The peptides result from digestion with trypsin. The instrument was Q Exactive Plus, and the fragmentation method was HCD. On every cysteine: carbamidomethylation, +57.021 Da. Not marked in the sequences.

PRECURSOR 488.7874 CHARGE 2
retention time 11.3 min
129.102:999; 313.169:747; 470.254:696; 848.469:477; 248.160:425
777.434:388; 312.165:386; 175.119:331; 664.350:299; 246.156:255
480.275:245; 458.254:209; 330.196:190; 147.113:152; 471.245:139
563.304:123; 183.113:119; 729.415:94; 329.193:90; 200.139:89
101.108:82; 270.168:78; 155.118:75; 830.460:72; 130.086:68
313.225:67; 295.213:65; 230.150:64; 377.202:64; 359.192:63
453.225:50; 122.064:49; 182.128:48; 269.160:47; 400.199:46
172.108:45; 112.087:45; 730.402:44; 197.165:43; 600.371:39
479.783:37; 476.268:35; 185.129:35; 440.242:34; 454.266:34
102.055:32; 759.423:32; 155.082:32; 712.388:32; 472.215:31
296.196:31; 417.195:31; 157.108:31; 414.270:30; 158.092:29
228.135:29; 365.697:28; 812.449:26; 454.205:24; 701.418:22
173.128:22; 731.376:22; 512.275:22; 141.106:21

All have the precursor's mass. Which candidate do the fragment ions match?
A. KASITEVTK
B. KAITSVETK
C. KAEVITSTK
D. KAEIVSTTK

Candidate B: KAITSVETK. The matched b and y ions number 8 for A, 14 for B, 7 for C and 7 for D.

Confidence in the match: firm
Peaks accounted for: a1 (101.11), imm. E (102.06), y1-H2O (129.10), y1-NH3 (130.09), y1 (147.11), b2-H2O (182.13), b2-NH3 (183.11), int(AI) (185.13), b2 (200.14), y2-H2O (230.15), y2 (248.16), b3-H2O (295.21), b3-NH3 (296.20), b3 (313.23), y3-H2O (359.19), y3 (377.20), b4 (414.27), int(TSVE) (417.20), y4 (476.27), parent-H2O²⁺ (479.78), parent-NH3²⁺ (480.28), y5 (563.30), b6 (600.37), y6 (664.35), a7 (701.42), b7-NH3 (712.39), b7 (729.42), y7-H2O (759.42), y7 (777.43), b8-H2O (812.45), b8 (830.46), y8 (848.47)